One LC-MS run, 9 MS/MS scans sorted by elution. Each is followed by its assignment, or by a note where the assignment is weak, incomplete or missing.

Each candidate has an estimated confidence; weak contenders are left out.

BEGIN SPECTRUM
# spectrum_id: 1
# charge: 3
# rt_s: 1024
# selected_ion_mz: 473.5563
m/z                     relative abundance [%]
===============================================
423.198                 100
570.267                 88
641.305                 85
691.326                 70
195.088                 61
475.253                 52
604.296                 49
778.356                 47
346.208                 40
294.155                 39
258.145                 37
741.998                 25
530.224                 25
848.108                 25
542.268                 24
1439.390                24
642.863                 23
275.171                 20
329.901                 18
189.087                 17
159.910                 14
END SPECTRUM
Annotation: {"275.171": "y2 +QK", "346.208": "y3 +A", "475.253": "y4 +E", "604.296": "y5 +E", "691.326": "y6 +S", "778.356": "y7 +S", "195.088": "b2 +GH", "294.155": "b3 +V", "423.198": "b4 +E", "570.267": "b5 +F", "641.305": "b6 +A", "258.145": "y2-NH3", "542.268": "a5"}
Likeliest peptide: GHVEFASSEEAQK
Conf.: secure
Elemental formula: C60H91N17O23 | Bond coverage: 10 of 12 | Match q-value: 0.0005 | Peptide ends: one end was not made by the enzyme

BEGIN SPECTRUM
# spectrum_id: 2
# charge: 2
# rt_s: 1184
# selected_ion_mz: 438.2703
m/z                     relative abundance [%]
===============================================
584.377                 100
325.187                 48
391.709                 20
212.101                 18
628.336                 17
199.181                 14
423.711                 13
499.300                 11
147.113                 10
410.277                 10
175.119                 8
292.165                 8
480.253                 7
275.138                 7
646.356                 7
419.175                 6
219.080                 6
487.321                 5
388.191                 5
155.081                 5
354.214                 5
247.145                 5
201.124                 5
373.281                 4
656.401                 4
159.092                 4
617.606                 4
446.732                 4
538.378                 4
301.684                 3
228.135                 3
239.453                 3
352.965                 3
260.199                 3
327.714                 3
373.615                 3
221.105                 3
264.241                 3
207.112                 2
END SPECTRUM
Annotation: {"147.113": "y1 +K", "260.199": "y2 +I", "373.281": "y3 +L", "487.321": "y4 +N", "584.377": "y5 +P", "292.165": "b2 +YK", "275.138": "b2-NH3", "325.187": "int(PNL)"}
Likeliest peptide: YKPNLIK
Conf.: secure
Elemental formula: C42H70N10O10 | Bond coverage: 5 of 6 | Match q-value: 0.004 | Peptide ends: one end was not made by the enzyme

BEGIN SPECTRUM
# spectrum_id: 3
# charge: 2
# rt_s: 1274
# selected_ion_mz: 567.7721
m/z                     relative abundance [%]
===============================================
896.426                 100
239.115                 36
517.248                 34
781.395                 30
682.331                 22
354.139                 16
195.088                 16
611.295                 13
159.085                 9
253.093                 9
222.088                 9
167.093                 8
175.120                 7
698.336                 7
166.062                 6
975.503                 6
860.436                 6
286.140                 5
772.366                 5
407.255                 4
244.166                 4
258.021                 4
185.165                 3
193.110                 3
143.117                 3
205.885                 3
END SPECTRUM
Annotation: {"175.120": "y1 +R", "611.295": "y4 +YWS", "682.331": "y5 +A", "781.395": "y6 +V", "896.426": "y7 +D", "517.248": "y8^2 +H", "239.115": "b2 +TH", "354.139": "b3 +D", "253.093": "int(HD)", "286.140": "int(DVA)"}
Likeliest peptide: THDVAYWSR
Conf.: secure
Elemental formula: C51H71N15O15 | Bond coverage: 6 of 8 | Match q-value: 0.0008 | From protein: Probable alpha,alpha-trehalose-phosphate synthase [UDP-forming] 7 (TPS7, Q9LMI0) | Protein positions: 524-532 | Species: Arabidopsis thaliana | Peptide ends: one end was not made by the enzyme

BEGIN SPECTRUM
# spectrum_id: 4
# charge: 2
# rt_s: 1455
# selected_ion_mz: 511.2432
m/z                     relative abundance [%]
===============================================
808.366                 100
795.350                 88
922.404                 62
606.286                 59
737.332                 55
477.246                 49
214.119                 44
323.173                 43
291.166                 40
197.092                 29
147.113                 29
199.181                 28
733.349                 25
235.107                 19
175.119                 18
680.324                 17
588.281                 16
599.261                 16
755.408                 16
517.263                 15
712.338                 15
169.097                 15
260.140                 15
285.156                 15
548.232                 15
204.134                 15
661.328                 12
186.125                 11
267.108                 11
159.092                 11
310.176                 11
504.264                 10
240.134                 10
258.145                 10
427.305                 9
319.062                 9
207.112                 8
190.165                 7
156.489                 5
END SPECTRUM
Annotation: {"147.113": "y1 +K", "204.134": "y2 +G", "291.166": "y3 +S", "477.246": "y4 +W", "606.286": "y5 +E", "737.332": "y6 +M", "808.366": "y7 +A", "922.404": "y8 +N", "214.119": "b2 +VN", "285.156": "b3 +A", "588.281": "y5-H2O", "197.092": "b2-NH3", "186.125": "a2", "159.092": "imm W"}
Likeliest peptide: VNAMEWSGK
Conf.: secure
Elemental formula: C44H68N12O14S | Bond coverage: 8 of 8 | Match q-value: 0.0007 | Peptide ends: one end was not made by the enzyme

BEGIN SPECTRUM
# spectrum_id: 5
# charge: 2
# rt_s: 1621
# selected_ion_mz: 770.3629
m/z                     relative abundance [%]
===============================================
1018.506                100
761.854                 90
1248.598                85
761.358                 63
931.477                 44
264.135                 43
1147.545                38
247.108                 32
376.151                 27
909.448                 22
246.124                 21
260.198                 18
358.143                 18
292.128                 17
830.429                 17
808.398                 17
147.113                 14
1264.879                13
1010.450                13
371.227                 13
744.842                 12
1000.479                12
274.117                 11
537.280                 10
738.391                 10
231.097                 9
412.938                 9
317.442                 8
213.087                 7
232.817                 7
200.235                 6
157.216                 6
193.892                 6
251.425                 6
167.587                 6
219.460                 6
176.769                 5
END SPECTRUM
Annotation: {"147.113": "y1 +K", "260.198": "y2 +I", "830.429": "y8", "931.477": "y9 +T", "1018.506": "y10 +S", "1147.545": "y11 +E", "1248.598": "y12 +T", "292.128": "b2 +QY", "371.227": "y3-H2O", "1000.479": "y10-H2O", "274.117": "b2-H2O", "376.151": "b3-NH3", "264.135": "a2", "761.358": "precursor-H2O^2", "761.854": "precursor-NH3^2", "213.087": "int(TE-H2O)", "231.097": "int(TE)"}
Likeliest peptide: QYTESTD(-h2o)GSSIEIK
Conf.: outside chance
Other possibilities: QYTESTDGSSIE(-h2o)IK (outside chance); QYTESTDGS(-h2o)SIEIK (outside chance); QYTESTDGSS(-h2o)IEIK (outside chance)
From protein: Probable alpha,alpha-trehalose-phosphate synthase [UDP-forming] 7 (TPS7, Q9LMI0) | Protein positions: 685-698 | Species: Arabidopsis thaliana

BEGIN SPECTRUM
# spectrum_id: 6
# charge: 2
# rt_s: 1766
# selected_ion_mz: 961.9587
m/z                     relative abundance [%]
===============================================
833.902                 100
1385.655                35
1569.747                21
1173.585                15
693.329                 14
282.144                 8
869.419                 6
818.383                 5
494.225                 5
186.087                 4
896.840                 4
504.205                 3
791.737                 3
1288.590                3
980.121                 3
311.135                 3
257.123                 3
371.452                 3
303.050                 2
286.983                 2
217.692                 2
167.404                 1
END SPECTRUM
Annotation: {"818.383": "y6", "1173.585": "y9 +NIQ", "1288.590": "y10 +N(deam)", "1385.655": "y11 +P", "693.329": "y11^2", "1569.747": "y13 +PS", "833.902": "y14^2 +P", "869.419": "y15^2 +A", "186.087": "b2 +AN", "257.123": "b3 +A", "282.144": "int(PPS)", "494.225": "int(PPSPN(deam))"}
Likeliest peptide: ANAPPSPN(deam)NIQWNQSQR
Conf.: probable
Elemental formula: C81H123N27O28 | Bond coverage: 7 of 16 | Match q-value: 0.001

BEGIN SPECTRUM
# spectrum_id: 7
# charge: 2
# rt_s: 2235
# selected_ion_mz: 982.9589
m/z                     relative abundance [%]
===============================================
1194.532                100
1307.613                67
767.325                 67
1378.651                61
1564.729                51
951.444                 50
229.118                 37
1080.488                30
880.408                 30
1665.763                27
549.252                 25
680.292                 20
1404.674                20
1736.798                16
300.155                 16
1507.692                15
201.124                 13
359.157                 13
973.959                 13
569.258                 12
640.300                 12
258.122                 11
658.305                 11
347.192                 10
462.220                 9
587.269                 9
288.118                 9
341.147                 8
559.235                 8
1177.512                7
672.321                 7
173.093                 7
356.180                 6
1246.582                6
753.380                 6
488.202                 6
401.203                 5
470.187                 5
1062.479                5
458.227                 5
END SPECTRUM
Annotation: {"347.192": "y3 +AEK", "462.220": "y4 +D", "549.252": "y5 +S", "680.292": "y6 +M", "767.325": "y7 +S", "880.408": "y8 +L", "951.444": "y9 +A", "1080.488": "y10 +E", "1194.532": "y11 +N", "1307.613": "y12 +L", "1378.651": "y13 +A", "1507.692": "y14 +E", "1564.729": "y15 +G", "1665.763": "y16 +T", "1736.798": "y17 +A", "229.118": "b2 +VE", "300.155": "b3 +A", "401.203": "b4 +T", "458.227": "b5 +G", "587.269": "b6 +E", "658.305": "b7 +A", "1062.479": "y10-H2O", "1177.512": "y11-NH3", "569.258": "b6-H2O", "640.300": "b7-H2O", "753.380": "b8-H2O", "201.124": "a2", "973.959": "precursor-H2O^2", "173.093": "int(AT)", "288.118": "int(TGE)", "359.157": "int(EATG)"}
Likeliest peptide: VEATGEALNEALSMSDAEK
Conf.: secure
Elemental formula: C80H133N21O34S | Bond coverage: 15 of 18 | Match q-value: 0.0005 | From protein: Probable alpha,alpha-trehalose-phosphate synthase [UDP-forming] 7 (TPS7, Q9LMI0) | Protein positions: 493-511 | Species: Arabidopsis thaliana | Peptide ends: one end was not made by the enzyme

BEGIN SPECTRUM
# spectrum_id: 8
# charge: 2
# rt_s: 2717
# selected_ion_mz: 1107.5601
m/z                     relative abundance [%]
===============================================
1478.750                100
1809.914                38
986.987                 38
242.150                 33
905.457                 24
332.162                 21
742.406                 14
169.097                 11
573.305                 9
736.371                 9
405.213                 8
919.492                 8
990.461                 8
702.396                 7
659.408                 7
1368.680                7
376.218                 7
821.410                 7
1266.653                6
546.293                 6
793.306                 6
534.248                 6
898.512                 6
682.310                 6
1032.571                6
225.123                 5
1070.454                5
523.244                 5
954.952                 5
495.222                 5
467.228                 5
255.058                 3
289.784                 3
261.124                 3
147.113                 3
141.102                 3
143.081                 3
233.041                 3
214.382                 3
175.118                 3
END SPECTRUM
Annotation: {"147.113": "y1 +K", "376.218": "y3 +TQ", "659.408": "y6 +GLI", "919.492": "y8 +EM", "1032.571": "y9 +L", "1478.750": "y13", "821.410": "y14^2 +Y", "1809.914": "y16 +PA", "905.457": "y16^2", "986.987": "y17^2 +Y", "242.150": "b2 +LQ", "405.213": "b3 +Y", "573.305": "b5 +PA", "736.371": "b6 +Y", "225.123": "b2-NH3", "141.102": "int(PA-CO)", "169.097": "int(PA)", "261.124": "int(YP)", "332.162": "int(YPA)", "495.222": "int(YPAY)"}
Likeliest peptide: LQYPAYPDYALEMGLITQK
Conf.: secure
Elemental formula: C103H156N22O30S | Bond coverage: 9 of 18 | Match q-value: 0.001 | Peptide ends: one end was not made by the enzyme

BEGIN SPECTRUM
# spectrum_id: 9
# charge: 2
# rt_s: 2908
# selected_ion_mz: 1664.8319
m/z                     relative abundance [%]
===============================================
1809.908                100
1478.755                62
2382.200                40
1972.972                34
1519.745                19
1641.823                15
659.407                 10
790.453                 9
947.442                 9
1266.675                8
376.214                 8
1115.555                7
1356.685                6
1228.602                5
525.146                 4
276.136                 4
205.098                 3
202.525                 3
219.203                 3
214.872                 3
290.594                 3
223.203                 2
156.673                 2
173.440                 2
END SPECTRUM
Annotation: {"376.214": "y3 +TQK", "659.407": "y6 +GLI", "790.453": "y7 +M", "1266.675": "y11", "1478.755": "y13 +PD", "1641.823": "y14 +Y", "1809.908": "y16 +PA", "1972.972": "y17 +Y", "2382.200": "y21", "205.098": "b2 +GF", "276.136": "b3 +A", "947.442": "b10", "1228.602": "b13 +PAL", "1356.685": "b14 +Q", "1519.745": "b15 +Y"}
Likeliest peptide: GFAIGN(deam)GLTDPALQYPAYPDYALEMGLITQK
Conf.: favoured

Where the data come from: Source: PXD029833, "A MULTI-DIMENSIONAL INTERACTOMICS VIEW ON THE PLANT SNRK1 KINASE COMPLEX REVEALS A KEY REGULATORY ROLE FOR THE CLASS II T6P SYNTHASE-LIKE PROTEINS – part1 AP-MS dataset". The biological material was derived from Arabidopsis thaliana. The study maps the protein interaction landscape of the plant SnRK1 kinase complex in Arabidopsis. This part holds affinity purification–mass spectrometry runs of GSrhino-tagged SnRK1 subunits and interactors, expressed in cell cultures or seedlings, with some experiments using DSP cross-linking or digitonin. The proteins underwent trypsin digestion.